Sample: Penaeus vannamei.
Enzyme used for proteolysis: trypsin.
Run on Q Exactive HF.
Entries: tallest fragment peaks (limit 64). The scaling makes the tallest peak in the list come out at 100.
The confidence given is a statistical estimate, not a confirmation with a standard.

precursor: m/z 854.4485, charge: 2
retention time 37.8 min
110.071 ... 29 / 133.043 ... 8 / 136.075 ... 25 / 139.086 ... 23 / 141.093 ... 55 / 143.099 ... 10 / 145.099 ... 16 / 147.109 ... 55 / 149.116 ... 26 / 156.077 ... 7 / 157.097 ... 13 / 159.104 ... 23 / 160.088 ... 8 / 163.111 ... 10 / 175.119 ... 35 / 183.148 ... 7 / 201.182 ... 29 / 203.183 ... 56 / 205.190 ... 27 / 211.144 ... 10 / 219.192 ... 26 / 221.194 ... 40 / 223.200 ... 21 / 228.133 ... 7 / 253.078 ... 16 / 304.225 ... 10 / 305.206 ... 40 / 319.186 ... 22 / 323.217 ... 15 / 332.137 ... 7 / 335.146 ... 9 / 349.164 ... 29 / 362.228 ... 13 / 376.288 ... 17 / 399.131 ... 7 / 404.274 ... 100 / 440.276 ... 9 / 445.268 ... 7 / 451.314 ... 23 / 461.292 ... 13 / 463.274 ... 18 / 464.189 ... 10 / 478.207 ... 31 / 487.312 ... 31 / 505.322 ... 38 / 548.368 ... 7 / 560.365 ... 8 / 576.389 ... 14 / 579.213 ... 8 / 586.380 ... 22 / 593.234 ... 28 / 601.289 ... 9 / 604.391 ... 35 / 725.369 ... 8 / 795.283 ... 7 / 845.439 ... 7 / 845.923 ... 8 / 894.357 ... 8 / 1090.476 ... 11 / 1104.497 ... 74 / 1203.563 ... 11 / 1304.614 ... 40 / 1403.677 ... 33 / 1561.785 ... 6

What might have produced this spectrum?
[iTRAQ8plex]-VTVPIVSDDEC[Propionamide]R
Estimated confidence: good, 90%
Close rivals: none close

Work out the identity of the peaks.
175.119 = y_1, 332.137 = y_2-17, 349.164 = y_2, 376.288 = a_1, 404.274 = b_1, 478.207 = y_3, 487.312 = b_2-18, 505.322 = b_2, 586.380 = b_3-18, 593.234 = y_4, 604.391 = b_3, 795.283 = y_6, 845.439 = parent-18^2, 845.923 = parent-17^2, 894.357 = y_7, 1104.497 = y_9, 1203.563 = y_10, 1304.614 = y_11